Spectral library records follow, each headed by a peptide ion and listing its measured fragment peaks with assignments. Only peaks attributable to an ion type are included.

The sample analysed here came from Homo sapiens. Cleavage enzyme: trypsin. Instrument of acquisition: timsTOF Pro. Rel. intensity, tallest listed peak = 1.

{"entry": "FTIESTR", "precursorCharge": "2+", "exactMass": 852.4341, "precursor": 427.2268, "masses": [231.116, 243.134, 249.124, 259.142, 276.169, 312.156, 330.169, 344.200, 345.187, 346.172, 363.200, 474.233, 475.221, 492.243, 587.316, 588.298, 605.327, 688.365, 689.342, 706.374], "heights": [0.020, 0.012, 0.021, 0.041, 0.018, 0.014, 0.016, 0.013, 0.013, 0.072, 0.203, 0.110, 0.066, 0.700, 0.027, 0.049, 1.000, 0.051, 0.014, 0.662], "assignment": ["b2-H2O+", "int(IE)", "b2+", "y2-NH3+", "y2+", "int(IES-H2O)", "int(IES)", "b3-H2O+", "y3-H2O+", "y3-NH3+", "y3+", "y4-H2O+", "y4-NH3+", "y4+", "y5-H2O+", "y5-NH3+", "y5+", "y6-H2O+", "y6-NH3+", "y6+"]}
How sure: almost certain

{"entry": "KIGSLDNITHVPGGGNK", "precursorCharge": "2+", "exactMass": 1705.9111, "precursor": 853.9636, "masses": [375.195, 481.317, 512.244, 529.275, 540.300, 614.350, 628.340, 728.393, 733.369, 765.401, 780.907, 781.412, 789.914, 841.476, 844.969, 845.440, 845.466, 866.442, 942.520, 979.536, 1061.566, 1079.592, 1093.573, 1178.650, 1321.673], "heights": [0.026, 0.032, 0.044, 1.000, 0.033, 0.200, 0.096, 0.061, 0.115, 0.095, 0.027, 0.058, 0.143, 0.077, 0.044, 0.043, 0.074, 0.071, 0.029, 0.021, 0.024, 0.036, 0.108, 0.268, 0.041], "assignment": ["y4+", "b5-H2O+", "y6-NH3+", "y6+", "b10++", "b6+", "y7+", "b7+", "y15++", "y8+", "b16++", "y16-NH3++", "y16++", "b8+", "precursor-H2O++", "precursor-NH3++", "precursor-H2O++ M+1", "y9+", "b9+", "y10+", "b10-H2O+", "b10+", "y11+", "b11+", "y13+"]}
How sure: almost certain